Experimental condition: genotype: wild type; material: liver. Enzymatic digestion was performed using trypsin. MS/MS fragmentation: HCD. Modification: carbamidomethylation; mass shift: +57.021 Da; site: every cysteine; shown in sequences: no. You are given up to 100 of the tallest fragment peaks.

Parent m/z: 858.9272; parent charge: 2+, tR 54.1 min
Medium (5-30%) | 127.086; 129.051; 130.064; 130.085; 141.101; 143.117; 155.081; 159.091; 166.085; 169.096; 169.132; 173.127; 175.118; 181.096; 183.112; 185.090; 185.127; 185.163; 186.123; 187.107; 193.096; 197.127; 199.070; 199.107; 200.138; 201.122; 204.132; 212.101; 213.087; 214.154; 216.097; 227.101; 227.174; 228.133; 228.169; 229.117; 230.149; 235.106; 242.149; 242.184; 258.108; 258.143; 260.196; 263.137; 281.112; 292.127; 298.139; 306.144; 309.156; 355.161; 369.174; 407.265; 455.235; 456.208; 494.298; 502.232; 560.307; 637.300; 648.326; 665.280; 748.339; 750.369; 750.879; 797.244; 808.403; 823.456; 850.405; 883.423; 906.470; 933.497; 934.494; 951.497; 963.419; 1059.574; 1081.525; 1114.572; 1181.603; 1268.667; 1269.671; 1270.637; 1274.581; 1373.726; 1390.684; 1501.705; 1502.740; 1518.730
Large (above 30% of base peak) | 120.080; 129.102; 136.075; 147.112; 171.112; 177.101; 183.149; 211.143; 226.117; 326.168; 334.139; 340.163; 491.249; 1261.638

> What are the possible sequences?
1) TPQEFYQDTLSFLK (near certain, 99%)

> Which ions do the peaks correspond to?
  147.112 y1
  260.196 y2
  407.265 y3
  494.298 y4
  823.456 y7
  951.497 y8
  1114.572 y9
  1261.638 y10
  1390.684 y11
  1518.730 y12
  808.403 y13++
  199.107 b2
  456.208 b4
  129.102 y1-H2O
  130.085 y1-NH3
  242.184 y2-H2O
  933.497 y8-H2O
  934.494 y8-NH3
  1501.705 y12-NH3
  750.879 y12-H2O++
  181.096 b2-H2O
  309.156 b3-H2O
  748.339 b6-H2O
  171.112 a2
  850.405 parent-NH3++
  355.161 internal PQE
  120.080 imm F
  136.075 imm Y